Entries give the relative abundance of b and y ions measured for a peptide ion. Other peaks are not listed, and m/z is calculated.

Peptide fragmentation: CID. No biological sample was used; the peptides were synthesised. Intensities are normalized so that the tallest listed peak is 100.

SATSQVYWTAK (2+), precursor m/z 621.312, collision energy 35
218.150 / 5 y2+, 260.124 / 6 b3+,
319.198 / 39 y3+, 347.156 / 4 b4+,
384.208 / 1 y6++, 448.237 / 5 y7++,
475.215 / 16 b5+, 491.753 / 2 y8++,
505.277 / 72 y4+, 542.277 / 93 y9++,
574.283 / 44 b6+, 577.796 / 3 y10++,
668.340 / 100 y5+, 737.346 / 33 b7+,
767.409 / 69 y6+, 895.467 / 35 y7+,
923.426 / 35 b8+, 982.499 / 34 y8+,
1024.473 / 10 b9+, 1083.547 / 29 y9+,
1095.510 / 10 b10+

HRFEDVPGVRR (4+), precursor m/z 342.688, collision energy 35
111.078 / 3 y2+++, 144.101 / 1 y3+++,
147.587 / 10 b2++, 147.750 / 10 b3+++,
163.108 / 1 y4+++, 166.114 / 1 y2++,
175.119 / 29 y1+, 190.764 / 1 b4+++,
195.459 / 5 y5+++, 215.648 / 3 y3++,
221.121 / 7 b3++, 228.482 / 3 y6+++,
229.107 / 2 b5+++, 244.159 / 8 y4++,
262.129 / 5 b6+++, 266.824 / 4 y7+++,
285.643 / 42 b4++, 292.685 / 100 y5++,
294.167 / 20 b2+, 294.480 / 20 b7+++,
309.838 / 1 y8+++, 313.487 / 12 b8+++,
331.220 / 18 y2+, 342.219 / 1 y6++,
343.156 / 1 b5++, 346.510 / 1 b9+++,
358.861 / 4 y9+++, 392.690 / 26 b6++,
398.544 / 15 b10+++, 399.733 / 24 y7++,
410.895 / 36 y10+++, 430.288 / 9 y3+,
441.217 / 8 b7++, 441.236 / 8 b3+,
464.254 / 12 y8++, 469.728 / 24 b8++,
487.310 / 4 y4+, 519.262 / 2 b9++,
537.788 / 13 y9++, 570.278 / 2 b4+,
584.363 / 3 y5+, 597.312 / 1 b10++,
683.431 / 1 y6+, 685.305 / 5 b5+,
784.374 / 1 b6+

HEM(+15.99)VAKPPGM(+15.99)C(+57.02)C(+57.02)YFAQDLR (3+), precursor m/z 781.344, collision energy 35
257.110 / 1 b4++, 266.148 / 1 y4++,
267.109 / 19 b2+, 288.203 / 79 y2+,
356.676 / 4 b6++, 375.201 / 1 y6++,
403.230 / 5 y3+, 405.202 / 2 b7++,
414.144 / 7 b3+, 482.239 / 5 b9++,
513.213 / 14 b4+, 531.289 / 7 y4+,
536.748 / 5 y8++, 555.757 / 6 b10++,
584.250 / 28 b5+, 602.326 / 24 y5+,
690.281 / 11 y10++, 712.345 / 36 b6+,
715.788 / 15 b12++, 749.394 / 92 y6+,
767.318 / 26 y12++, 797.319 / 8 b13++,
809.397 / 9 b7+, 815.844 / 100 y13++,
870.854 / 12 b14++, 879.892 / 22 y14++,
906.372 / 15 b15++, 906.450 / 15 b8+,
912.457 / 15 y7+, 963.472 / 22 b9+,
964.944 / 36 y16++, 970.402 / 11 b16++,
1072.488 / 26 y8+, 1102.983 / 17 y18++,
1110.507 / 2 b10+, 1232.519 / 7 y9+,
1270.538 / 1 b11+, 1379.554 / 2 y10+,
1436.576 / 2 y11+, 1533.628 / 1 y12+,
1593.632 / 3 b13+, 1630.681 / 6 y13+,
1811.737 / 1 b15+

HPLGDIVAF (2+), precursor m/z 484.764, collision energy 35
166.086 / 43 y1+, 203.116 / 1 b4++,
235.119 / 1 b2+, 237.123 / 41 y2+,
317.171 / 1 b6++, 336.192 / 4 y3+,
348.203 / 1 b3+, 366.706 / 15 b7++,
402.224 / 85 b8++, 405.224 / 1 b4+,
449.276 / 1 y4+, 520.251 / 1 b5+,
564.303 / 1 y5+, 621.324 / 1 y6+,
633.336 / 10 b6+, 732.404 / 72 b7+,
734.408 / 1 y7+, 803.441 / 100 b8+,
831.461 / 1 y8+

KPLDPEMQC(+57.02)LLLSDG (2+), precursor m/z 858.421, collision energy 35
278.098 / 3 y3+, 339.239 / 4 b3+,
391.182 / 15 y4+, 454.266 / 21 b4+,
470.234 / 1 b8++, 504.266 / 7 y5+,
550.249 / 1 b9++, 551.319 / 1 b5+,
606.791 / 3 b10++, 617.350 / 4 y6+,
663.333 / 32 b11++, 680.361 / 7 b6+,
719.875 / 100 b12++, 763.391 / 30 b13++,
777.381 / 7 y7+, 811.402 / 42 b7+,
820.905 / 63 b14++, 905.440 / 5 y8+,
939.460 / 13 b8+, 1036.480 / 3 y9+,
1099.491 / 7 b9+, 1165.523 / 1 y10+,
1212.575 / 27 b10+, 1262.576 / 19 y11+,
1325.659 / 50 b11+, 1377.603 / 3 y12+,
1438.743 / 12 b12+, 1490.687 / 1 y13+,
1525.775 / 1 b13+, 1587.739 / 1 y14+

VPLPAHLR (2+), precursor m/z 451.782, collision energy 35
175.119 / 2 y1+, 197.128 / 14 b2+,
248.653 / 1 y4++, 288.203 / 1 y2+,
297.180 / 18 y5++, 308.184 / 1 b6++,
310.213 / 15 b3+, 353.722 / 24 y6++,
364.726 / 1 b7++, 402.248 / 69 y7++,
407.265 / 1 b4+, 425.262 / 3 y3+,
478.302 / 1 b5+, 496.299 / 4 y4+,
593.352 / 100 y5+, 615.361 / 1 b6+,
706.436 / 21 y6+, 728.445 / 1 b7+,
803.489 / 4 y7+

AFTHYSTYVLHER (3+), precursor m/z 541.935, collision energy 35
175.119 / 11 y1+, 219.113 / 12 b2+,
221.114 / 13 y3++, 229.113 / 3 b4++,
277.656 / 14 y4++, 304.162 / 14 y2+,
320.160 / 6 b3+, 327.190 / 14 y5++,
354.161 / 3 b6++, 408.722 / 13 y6++,
441.220 / 83 y3+, 457.219 / 36 b4+,
459.246 / 7 y7++, 486.217 / 18 b8++,
502.762 / 14 y8++, 554.305 / 69 y4+,
584.293 / 44 y9++, 592.293 / 5 b10++,
620.283 / 7 b5+, 652.823 / 73 y10++,
653.373 / 73 y5+, 660.822 / 9 b11++,
703.347 / 100 y11++, 707.315 / 7 b6+,
776.881 / 6 y12++, 808.362 / 11 b7+,
816.436 / 5 y6+, 917.484 / 3 y7+,
971.426 / 20 b8+, 1004.516 / 3 y8+,
1070.494 / 15 b9+, 1167.579 / 5 y9+,
1183.578 / 6 b10+

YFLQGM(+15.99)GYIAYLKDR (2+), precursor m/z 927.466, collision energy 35
290.146 / 7 y2+, 311.139 / 19 b2+,
418.241 / 18 y3+, 424.223 / 10 b3+,
521.290 / 1 y8++, 531.325 / 37 y4+,
549.801 / 2 y9++, 552.282 / 5 b4+,
609.303 / 4 b5+, 623.318 / 2 y10++,
651.829 / 7 y11++, 694.388 / 45 y5+,
715.858 / 14 y12++, 756.339 / 4 b6+,
765.425 / 77 y6+, 772.401 / 100 y13++,
840.411 / 1 b14++, 845.935 / 21 y14++,
878.509 / 55 y7+, 976.423 / 7 b8+,
1041.573 / 17 y8+, 1089.507 / 10 b9+,
1098.594 / 69 y9+, 1160.544 / 9 b10+,
1245.630 / 20 y10+, 1302.651 / 85 y11+,
1323.608 / 7 b11+, 1430.710 / 17 y12+,
1436.692 / 6 b12+, 1543.794 / 7 y13+,
1564.787 / 1 b13+, 1679.814 / 14 b14+,
1690.862 / 1 y14+

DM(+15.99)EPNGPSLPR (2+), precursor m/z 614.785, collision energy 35
175.119 / 3 y1+, 263.070 / 37 b2+,
272.172 / 79 y2+, 285.174 / 1 y5++,
385.256 / 15 y3+, 392.112 / 76 b3+,
472.288 / 4 y4+, 483.754 / 8 y9++,
489.165 / 3 b4+, 557.271 / 17 y10++,
569.341 / 36 y5+, 603.208 / 9 b5+,
626.362 / 25 y6+, 660.229 / 15 b6+,
740.405 / 5 y7+, 757.282 / 2 b7+,
837.458 / 100 y8+, 844.314 / 6 b8+,
957.398 / 39 b9+, 966.500 / 23 y9+,
1054.451 / 2 b10+

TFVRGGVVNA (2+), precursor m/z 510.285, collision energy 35
204.098 / 35 y2+, 249.123 / 17 b2+,
303.166 / 19 y3+, 348.192 / 4 b3+,
359.206 / 1 b7++, 386.227 / 2 y8++,
402.235 / 4 y4+, 408.740 / 9 b8++,
459.256 / 2 y5+, 459.761 / 2 y9++,
465.761 / 78 b9++, 504.293 / 10 b4+,
516.278 / 1 y6+, 561.314 / 1 b5+,
618.336 / 4 b6+, 672.379 / 10 y7+,
717.404 / 45 b7+, 771.447 / 39 y8+,
816.473 / 100 b8+, 918.516 / 1 y9+,
930.516 / 1 b9+

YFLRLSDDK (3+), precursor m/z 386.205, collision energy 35
147.113 / 5 y1+, 189.087 / 1 y3++,
232.603 / 1 y4++, 262.140 / 28 y2+,
289.145 / 1 y5++, 290.666 / 2 b4++,
311.139 / 19 b2+, 347.208 / 1 b5++,
367.196 / 11 y6++, 377.167 / 7 y3+,
390.724 / 1 b6++, 423.738 / 100 y7++,
424.223 / 44 b3+, 448.237 / 26 b7++,
464.199 / 1 y4+, 497.272 / 78 y8++,
505.751 / 3 b8++, 577.283 / 1 y5+,
580.324 / 1 b4+, 693.408 / 1 b5+,
733.384 / 2 y6+, 780.440 / 1 b6+,
846.468 / 1 y7+, 895.467 / 1 b7+,
1010.494 / 1 b8+

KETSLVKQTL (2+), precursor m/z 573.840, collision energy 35
233.150 / 22 y2+, 258.145 / 27 b2+,
280.158 / 5 b5++, 351.231 / 1 y6++,
359.193 / 14 b3+, 361.208 / 19 y3+,
445.271 / 8 y8++, 446.225 / 7 b4+,
457.769 / 48 b8++, 489.303 / 91 y4+,
508.293 / 81 b9++, 509.793 / 4 y9++,
559.309 / 38 b5+, 588.372 / 34 y5+,
658.377 / 100 b6+, 701.456 / 14 y6+,
786.472 / 99 b7+, 788.488 / 17 y7+,
889.535 / 64 y8+, 914.531 / 23 b8+,
1015.578 / 2 b9+, 1018.578 / 53 y9+

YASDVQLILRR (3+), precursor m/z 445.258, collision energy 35
166.114 / 1 y2++, 175.119 / 1 y1+,
222.656 / 1 y3++, 235.108 / 14 b2+,
279.198 / 1 y4++, 322.140 / 1 b3+,
331.220 / 1 y2+, 335.740 / 1 y5++,
399.769 / 5 y6++, 437.167 / 3 b4+,
449.303 / 3 y7++, 506.817 / 6 y8++,
536.235 / 1 b5+, 550.333 / 100 y9++,
557.388 / 1 y4+, 580.327 / 1 b10++,
585.851 / 24 y10++, 664.294 / 1 b6+,
670.472 / 1 y5+, 777.378 / 1 b7+,
798.531 / 1 y6+, 1012.626 / 1 y8+